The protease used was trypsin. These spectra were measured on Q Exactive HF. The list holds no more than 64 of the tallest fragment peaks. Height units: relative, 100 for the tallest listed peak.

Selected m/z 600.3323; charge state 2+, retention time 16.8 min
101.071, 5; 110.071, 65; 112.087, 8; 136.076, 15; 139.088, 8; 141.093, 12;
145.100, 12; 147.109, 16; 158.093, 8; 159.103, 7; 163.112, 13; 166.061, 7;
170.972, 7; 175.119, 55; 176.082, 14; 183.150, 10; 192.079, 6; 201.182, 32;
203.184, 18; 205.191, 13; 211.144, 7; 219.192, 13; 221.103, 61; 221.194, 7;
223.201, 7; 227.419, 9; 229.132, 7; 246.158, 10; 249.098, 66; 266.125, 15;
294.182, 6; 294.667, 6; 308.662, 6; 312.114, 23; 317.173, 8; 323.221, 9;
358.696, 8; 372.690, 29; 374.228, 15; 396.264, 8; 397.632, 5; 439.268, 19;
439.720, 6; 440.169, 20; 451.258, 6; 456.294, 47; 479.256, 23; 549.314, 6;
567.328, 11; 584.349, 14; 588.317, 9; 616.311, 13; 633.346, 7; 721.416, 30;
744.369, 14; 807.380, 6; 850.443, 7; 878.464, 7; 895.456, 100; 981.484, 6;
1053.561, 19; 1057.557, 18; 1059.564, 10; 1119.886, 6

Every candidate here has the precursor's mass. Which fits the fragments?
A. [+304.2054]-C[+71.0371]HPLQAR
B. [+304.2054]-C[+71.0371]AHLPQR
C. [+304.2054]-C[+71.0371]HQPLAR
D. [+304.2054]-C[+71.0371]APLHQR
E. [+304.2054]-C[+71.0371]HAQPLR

The peptide is [+304.2054]-C[+71.0371]HQPLAR (C). A count of matched b and y ions gives 6 for A, 3 for B, 8 for C, 3 for D and 5 for E.

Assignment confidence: probable
What each peak is:
- 175.119: y(1)
- 246.158: y(2)
- 456.294: y(4)
- 584.349: y(5)
- 721.416: y(6)
- 479.256: b(1)
- 616.311: b(2)
- 744.369: b(3)
- 158.093: y(1)-NH3
- 229.132: y(2)-NH3
- 439.268: y(4)-NH3
- 567.328: y(5)-NH3
- 451.258: a(1)
- 588.317: a(2)
- 101.071: immonium Q
- 110.071: immonium H
- 112.087: immonium R-NH3